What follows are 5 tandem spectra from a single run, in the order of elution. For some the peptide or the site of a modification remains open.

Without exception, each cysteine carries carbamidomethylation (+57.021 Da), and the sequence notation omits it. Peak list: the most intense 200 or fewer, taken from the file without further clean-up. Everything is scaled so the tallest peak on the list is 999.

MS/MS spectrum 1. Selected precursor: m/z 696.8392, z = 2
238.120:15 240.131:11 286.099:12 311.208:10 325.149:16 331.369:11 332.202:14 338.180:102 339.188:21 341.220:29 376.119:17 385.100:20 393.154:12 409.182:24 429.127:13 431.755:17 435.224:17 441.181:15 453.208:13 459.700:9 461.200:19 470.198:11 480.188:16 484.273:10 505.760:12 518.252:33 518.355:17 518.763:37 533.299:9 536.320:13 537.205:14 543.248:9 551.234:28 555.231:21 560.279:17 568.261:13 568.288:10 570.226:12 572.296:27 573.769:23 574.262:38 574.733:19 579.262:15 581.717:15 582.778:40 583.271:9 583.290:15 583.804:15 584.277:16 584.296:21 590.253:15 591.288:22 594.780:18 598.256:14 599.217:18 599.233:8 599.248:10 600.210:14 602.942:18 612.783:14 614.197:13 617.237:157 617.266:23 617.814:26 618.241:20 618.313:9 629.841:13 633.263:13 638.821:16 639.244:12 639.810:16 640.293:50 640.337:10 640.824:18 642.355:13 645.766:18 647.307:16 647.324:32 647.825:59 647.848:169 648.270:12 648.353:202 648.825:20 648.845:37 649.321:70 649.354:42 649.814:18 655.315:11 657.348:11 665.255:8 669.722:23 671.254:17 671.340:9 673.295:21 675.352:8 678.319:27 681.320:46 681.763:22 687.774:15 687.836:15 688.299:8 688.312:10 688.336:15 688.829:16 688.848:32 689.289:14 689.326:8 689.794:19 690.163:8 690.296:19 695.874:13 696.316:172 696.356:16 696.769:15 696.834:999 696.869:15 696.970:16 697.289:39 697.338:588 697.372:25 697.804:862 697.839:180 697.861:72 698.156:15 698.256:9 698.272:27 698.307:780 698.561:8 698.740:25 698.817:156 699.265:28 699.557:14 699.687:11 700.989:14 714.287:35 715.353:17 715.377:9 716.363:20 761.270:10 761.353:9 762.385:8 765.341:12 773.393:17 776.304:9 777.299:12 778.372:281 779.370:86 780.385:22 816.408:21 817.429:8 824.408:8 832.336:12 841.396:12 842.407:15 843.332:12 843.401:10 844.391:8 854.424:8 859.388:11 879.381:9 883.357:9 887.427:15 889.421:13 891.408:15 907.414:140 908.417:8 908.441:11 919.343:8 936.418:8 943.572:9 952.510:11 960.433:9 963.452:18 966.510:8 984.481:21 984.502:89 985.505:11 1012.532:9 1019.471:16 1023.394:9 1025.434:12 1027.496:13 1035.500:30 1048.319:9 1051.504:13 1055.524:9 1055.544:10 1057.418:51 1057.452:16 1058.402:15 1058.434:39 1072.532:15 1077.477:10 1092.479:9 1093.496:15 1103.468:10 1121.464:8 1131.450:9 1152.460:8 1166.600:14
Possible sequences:
1) KLS[Phospho]PATPTSEGPK	outside chance, 35%
Precursor neutral mass: 1391.664 Da
Peaks accounted for: y7+ 715.353 | y8+ 816.408 | y10+ 984.502 | b3+ 409.182 | b6+ 678.319 | b9+ 963.452 | y9-H2O++ 435.224 | y12-H3PO4+ 1166.600 | y12-H3PO4++ 583.804 | b3-H3PO4+ 311.208 | b8-NH3+ 859.388 | p-H3PO4++ 647.848 | p-H2O++ 687.836 | p-H3PO4++ isotope 648.353 | p-H2O++ isotope 688.336 | y10+ isotope 985.505

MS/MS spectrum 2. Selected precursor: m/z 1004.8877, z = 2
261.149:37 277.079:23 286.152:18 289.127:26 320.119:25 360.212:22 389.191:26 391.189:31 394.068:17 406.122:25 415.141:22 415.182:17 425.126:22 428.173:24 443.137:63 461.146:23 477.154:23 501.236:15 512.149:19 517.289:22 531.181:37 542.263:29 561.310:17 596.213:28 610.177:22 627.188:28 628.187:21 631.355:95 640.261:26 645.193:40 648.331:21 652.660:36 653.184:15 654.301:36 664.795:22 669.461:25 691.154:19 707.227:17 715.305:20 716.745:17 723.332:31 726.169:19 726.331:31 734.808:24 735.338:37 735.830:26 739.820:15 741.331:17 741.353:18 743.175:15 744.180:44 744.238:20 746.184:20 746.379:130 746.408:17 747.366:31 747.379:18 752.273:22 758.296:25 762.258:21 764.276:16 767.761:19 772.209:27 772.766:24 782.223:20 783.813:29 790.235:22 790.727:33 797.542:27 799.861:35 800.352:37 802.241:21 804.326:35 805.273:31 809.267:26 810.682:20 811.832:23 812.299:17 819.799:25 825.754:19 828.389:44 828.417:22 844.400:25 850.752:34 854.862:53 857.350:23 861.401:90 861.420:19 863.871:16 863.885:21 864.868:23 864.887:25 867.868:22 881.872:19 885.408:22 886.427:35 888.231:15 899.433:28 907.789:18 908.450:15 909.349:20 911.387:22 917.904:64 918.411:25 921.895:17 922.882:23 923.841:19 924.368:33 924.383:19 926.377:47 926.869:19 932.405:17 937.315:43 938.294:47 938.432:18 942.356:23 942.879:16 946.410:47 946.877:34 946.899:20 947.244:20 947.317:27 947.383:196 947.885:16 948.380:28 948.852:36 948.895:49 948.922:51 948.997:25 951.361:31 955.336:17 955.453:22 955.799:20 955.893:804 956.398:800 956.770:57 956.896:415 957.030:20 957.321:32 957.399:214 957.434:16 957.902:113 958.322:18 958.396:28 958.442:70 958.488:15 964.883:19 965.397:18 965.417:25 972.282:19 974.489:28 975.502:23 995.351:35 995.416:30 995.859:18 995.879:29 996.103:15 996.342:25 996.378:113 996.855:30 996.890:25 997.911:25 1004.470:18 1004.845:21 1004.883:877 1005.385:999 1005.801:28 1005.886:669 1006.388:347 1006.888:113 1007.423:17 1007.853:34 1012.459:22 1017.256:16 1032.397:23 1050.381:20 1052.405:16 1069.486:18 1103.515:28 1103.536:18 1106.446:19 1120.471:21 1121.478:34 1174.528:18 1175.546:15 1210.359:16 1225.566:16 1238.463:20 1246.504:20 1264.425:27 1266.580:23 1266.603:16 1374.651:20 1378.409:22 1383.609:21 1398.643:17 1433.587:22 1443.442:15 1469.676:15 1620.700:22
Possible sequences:
1) SDEES[Phospho]DYEIDDRDVNK	probable, 95%
Precursor error: +1.3 ppm | Precursor neutral mass: 2007.761 Da | Termini: one end was not made by the enzyme
Peaks accounted for: y2+ 261.149 | y5+ 631.355 | y6+ 746.379 | y7+ 861.401 | y8+ 974.489 | y9+ 1103.515 | y10+ 1266.580 | b4+ 461.146 | b6+ 743.175 | b11+ 1378.409 | b12++ 767.761 | y14-H3PO4++ 854.862 | b4-H2O+ 443.137 | b6-H3PO4+ 645.193 | b7-H2O+ 888.231 | b8-H3PO4+ 937.315 | b8-H2O+ 1017.256 | b9-H3PO4+ 1050.381 | p-H3PO4++ 955.893 | p-H2O++ 995.879 | p-NH3++ 996.378 | p++ 1004.883 | y6+ isotope 747.379 | p-H3PO4++ isotope 956.398 | p-H3PO4++ 2nd isotope 956.896 | p-H3PO4++ 3rd isotope 957.399 | p++ isotope 1005.385 | p++ 2nd isotope 1005.886 | p++ 3rd isotope 1006.388

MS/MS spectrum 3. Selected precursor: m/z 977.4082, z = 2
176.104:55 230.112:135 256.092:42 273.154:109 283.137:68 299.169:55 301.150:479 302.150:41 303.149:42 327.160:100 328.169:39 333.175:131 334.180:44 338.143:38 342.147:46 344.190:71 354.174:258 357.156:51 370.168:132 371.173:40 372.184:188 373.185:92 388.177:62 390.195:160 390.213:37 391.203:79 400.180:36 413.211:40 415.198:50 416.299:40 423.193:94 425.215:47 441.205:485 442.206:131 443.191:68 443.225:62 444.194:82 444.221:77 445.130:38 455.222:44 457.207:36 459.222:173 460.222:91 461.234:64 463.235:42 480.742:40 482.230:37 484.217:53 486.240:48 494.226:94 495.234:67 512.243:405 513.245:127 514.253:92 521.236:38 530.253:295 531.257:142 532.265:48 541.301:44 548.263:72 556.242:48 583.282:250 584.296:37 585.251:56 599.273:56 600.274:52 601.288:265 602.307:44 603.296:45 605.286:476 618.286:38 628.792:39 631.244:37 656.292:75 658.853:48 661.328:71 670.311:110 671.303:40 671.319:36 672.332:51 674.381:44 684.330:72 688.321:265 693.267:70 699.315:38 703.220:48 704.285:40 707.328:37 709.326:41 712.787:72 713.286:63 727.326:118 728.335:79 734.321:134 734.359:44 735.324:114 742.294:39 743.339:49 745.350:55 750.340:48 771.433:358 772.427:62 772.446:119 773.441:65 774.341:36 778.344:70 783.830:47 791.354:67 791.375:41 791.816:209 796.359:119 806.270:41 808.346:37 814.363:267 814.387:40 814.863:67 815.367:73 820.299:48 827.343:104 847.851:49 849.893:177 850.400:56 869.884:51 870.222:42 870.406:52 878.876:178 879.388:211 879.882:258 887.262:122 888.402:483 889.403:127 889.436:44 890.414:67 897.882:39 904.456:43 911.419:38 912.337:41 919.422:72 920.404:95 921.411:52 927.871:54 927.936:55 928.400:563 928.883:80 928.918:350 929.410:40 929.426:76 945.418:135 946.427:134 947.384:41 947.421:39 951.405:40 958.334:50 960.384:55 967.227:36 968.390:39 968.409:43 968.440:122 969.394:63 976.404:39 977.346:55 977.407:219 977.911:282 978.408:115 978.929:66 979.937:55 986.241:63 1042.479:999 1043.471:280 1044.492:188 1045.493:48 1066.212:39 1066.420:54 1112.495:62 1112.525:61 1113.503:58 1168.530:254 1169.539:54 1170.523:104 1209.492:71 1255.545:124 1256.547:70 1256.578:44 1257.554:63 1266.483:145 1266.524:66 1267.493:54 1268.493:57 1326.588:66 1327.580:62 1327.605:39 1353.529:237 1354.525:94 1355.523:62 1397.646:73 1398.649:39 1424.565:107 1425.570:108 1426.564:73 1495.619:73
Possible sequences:
1) SAAAASAASGS[Phospho]PGPGEGSAGGEK	secure, 99%
Precursor error: -4.8 ppm | Precursor neutral mass: 1952.802 Da | Termini: one end was not made by the enzyme
Peaks accounted for: y3+ 333.175 | y4+ 390.195 | y5+ 461.234 | y6+ 548.263 | y7+ 605.286 | y8+ 734.321 | y9+ 791.354 | y10+ 888.402 | y11+ 945.418 | y12+ 1042.479 | y13+ 1209.492 | y14+ 1266.483 | y15+ 1353.529 | y16+ 1424.565 | y16++ 712.787 | y17+ 1495.619 | y18++ 791.816 | y19++ 827.343 | b3+ 230.112 | b4+ 301.150 | b5+ 372.184 | b6+ 459.222 | b7+ 530.253 | b8+ 601.288 | b9+ 688.321 | b10+ 745.350 | b11+ 912.337 | b13+ 1066.420 | y5-H2O+ 443.225 | y10-H2O+ 870.406 | y11-NH3+ 928.400 | y13-H3PO4++ 556.242 | y14-H3PO4+ 1168.530 | y15-H3PO4+ 1255.545 | y16-H3PO4+ 1326.588 | y16-NH3++ 704.285 | y17-H3PO4+ 1397.646 | y17-H3PO4++ 699.315 | y19-H3PO4++ 778.344 | b4-H2O+ 283.137 | b5-H2O+ 354.174 | b6-H2O+ 441.205 | b7-H2O+ 512.243 | b8-H2O+ 583.282 | b9-H2O+ 670.311 | b10-H2O+ 727.326 | b11-H3PO4+ 814.363 | b12-H3PO4+ 911.419 | b13-H3PO4+ 968.440 | a4+ 273.154 | a5+ 344.190 | p-H2O++ 968.409 | p++ 977.407 | y3+ isotope 334.180 | b5+ isotope 373.185 | b6-H2O+ isotope 442.206 | b6+ isotope 460.222 | b7-H2O+ isotope 513.245 | b7+ isotope 531.257 | b7+ 2nd isotope 532.265 | b9-H2O+ isotope 671.319 | y16++ isotope 713.286 | b10-H2O+ isotope 728.335 | y8+ isotope 735.324 | b11-H3PO4+ isotope 815.367 | y10+ isotope 889.403 | y10+ 2nd isotope 890.414 | y11-NH3+ isotope 929.410 | y11+ isotope 946.427 | p++ isotope 977.911 | p++ 2nd isotope 978.408 | y14-H3PO4+ isotope 1169.539 | y15-H3PO4+ isotope 1256.547 | y15-H3PO4+ 2nd isotope 1257.554 | y14+ isotope 1267.493 | y14+ 2nd isotope 1268.493 | y16-H3PO4+ isotope 1327.580 | y15+ isotope 1354.525 | y15+ 2nd isotope 1355.523 | y17-H3PO4+ isotope 1398.649 | y16+ isotope 1425.570 | y16+ 2nd isotope 1426.564

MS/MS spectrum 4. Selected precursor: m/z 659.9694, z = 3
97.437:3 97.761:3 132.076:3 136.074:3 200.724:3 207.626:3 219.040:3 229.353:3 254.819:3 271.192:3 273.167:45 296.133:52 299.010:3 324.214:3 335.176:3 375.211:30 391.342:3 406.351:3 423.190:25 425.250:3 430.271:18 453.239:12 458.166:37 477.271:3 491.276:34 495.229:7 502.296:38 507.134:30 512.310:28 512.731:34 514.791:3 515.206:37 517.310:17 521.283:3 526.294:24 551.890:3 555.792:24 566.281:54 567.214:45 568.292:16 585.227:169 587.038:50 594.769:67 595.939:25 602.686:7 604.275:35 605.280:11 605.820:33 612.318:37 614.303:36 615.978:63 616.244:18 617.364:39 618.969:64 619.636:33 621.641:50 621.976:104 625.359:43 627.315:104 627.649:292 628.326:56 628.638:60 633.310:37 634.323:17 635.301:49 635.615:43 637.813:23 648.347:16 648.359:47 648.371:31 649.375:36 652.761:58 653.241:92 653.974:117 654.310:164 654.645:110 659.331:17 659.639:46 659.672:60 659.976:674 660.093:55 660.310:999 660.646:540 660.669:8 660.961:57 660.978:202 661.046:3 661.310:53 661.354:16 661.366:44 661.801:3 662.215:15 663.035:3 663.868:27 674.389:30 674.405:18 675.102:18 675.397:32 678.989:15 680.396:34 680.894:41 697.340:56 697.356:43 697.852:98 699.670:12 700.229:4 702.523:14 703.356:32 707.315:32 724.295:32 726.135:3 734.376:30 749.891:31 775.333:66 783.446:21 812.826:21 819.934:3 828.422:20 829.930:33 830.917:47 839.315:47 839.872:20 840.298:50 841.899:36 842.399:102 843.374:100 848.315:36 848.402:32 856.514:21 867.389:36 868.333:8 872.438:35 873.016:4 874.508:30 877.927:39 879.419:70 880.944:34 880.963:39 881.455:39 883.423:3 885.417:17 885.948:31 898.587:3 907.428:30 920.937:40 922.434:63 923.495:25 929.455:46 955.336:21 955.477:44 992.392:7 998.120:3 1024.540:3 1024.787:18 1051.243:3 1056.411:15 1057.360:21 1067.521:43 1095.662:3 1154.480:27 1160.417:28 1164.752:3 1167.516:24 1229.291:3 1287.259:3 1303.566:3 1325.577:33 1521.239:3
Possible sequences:
1) HSASSDPADRLS[Phospho]PFLAAR	favoured, 65%
Precursor neutral mass: 1976.886 Da
Peaks accounted for: y4+ 430.271 | y6+ 674.405 | y9++ 555.792 | y12++ 697.356 | y15++ 841.899 | y17++ 920.937 | b3+ 296.133 | b6+ 585.227 | b9+ 868.333 | b10++ 512.731 | b12++ 652.761 | y8-H3PO4+ 856.514 | y12-H3PO4++ 648.359 | y16-H3PO4++ 828.422 | b6-H2O+ 567.214 | p-H3PO4+++ 627.315 | p-H2O+++ 653.974 | p-NH3+++ 654.310 | p+++ 659.976 | p-NH3+++ isotope 654.645 | p+++ isotope 660.310 | p+++ 2nd isotope 660.646 | p+++ 3rd isotope 660.978

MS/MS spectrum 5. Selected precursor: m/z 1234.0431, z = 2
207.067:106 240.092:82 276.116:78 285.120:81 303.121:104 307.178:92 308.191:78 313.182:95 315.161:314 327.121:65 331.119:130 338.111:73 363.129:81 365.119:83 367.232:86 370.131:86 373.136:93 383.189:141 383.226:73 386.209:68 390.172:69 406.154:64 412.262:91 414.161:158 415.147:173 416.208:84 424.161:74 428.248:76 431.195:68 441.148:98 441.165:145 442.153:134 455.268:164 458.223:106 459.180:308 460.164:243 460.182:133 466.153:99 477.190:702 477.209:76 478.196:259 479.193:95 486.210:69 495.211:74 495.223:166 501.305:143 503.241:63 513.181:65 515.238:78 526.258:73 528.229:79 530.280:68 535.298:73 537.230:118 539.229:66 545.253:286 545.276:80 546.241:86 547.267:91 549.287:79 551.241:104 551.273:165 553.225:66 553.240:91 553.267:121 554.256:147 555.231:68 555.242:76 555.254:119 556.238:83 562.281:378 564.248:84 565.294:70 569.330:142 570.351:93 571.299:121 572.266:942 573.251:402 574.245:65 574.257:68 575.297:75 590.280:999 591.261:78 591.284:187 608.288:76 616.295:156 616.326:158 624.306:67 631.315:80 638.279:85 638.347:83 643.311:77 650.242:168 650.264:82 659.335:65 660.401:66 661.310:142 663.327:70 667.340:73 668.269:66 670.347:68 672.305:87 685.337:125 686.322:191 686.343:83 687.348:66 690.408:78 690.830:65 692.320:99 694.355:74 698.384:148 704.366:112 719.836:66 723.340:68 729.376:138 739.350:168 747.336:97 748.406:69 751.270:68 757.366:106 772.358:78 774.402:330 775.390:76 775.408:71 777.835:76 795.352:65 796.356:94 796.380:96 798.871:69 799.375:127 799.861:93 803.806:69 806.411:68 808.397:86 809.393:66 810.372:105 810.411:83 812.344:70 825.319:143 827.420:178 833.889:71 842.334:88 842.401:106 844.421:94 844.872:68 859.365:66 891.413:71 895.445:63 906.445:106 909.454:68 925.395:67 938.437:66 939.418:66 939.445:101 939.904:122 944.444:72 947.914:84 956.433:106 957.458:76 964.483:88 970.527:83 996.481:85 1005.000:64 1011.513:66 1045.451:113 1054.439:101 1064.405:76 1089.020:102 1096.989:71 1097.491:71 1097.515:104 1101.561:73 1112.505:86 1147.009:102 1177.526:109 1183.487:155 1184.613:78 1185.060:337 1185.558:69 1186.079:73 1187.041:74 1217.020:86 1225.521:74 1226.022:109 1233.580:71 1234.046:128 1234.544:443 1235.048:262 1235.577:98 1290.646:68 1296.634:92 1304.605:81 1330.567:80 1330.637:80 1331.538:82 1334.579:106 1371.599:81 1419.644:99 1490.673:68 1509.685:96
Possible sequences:
1) SSTSNILASEFFEEEKQES[Phospho]PK	probable, 90%
Precursor error: -5.0 ppm | Precursor neutral mass: 2466.072 Da | Termini: one end was not made by the enzyme
Peaks accounted for: y5+ 668.269 | y6+ 796.356 | y7+ 925.395 | y8+ 1054.439 | y9+ 1183.487 | y15++ 939.418 | y19++ 1147.009 | b3+ 276.116 | b5+ 477.190 | b6+ 590.280 | b8+ 774.402 | y3-H3PO4+ 313.182 | y6-H3PO4+ 698.384 | y7-H3PO4+ 827.420 | y14-H3PO4++ 833.889 | b5-H2O+ 459.180 | b5-NH3+ 460.164 | b6-H2O+ 572.266 | b6-NH3+ 573.251 | b8-NH3+ 757.366 | b16-H2O++ 891.413 | a6+ 562.281 | p-H3PO4++ 1185.060 | p-NH3++ 1225.521 | p++ 1234.046 | int. TSNI 416.208 | int. SNIL 428.248 | int. EFFE 553.225 | b5-H2O+ isotope 460.182 | b5+ isotope 478.196 | b6-NH3+ isotope 574.257 | b6+ isotope 591.284 | b8+ isotope 775.408 | p-H3PO4++ isotope 1185.558 | p-NH3++ isotope 1226.022

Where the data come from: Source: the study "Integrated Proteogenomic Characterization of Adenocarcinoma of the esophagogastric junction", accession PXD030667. This one is from Homo sapiens. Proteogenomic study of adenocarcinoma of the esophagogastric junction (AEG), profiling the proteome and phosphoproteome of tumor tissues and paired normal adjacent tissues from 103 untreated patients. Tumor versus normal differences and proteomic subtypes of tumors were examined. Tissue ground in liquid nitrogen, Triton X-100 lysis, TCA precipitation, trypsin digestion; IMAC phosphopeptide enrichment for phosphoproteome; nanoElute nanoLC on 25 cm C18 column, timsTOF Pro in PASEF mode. The protease here was trypsin.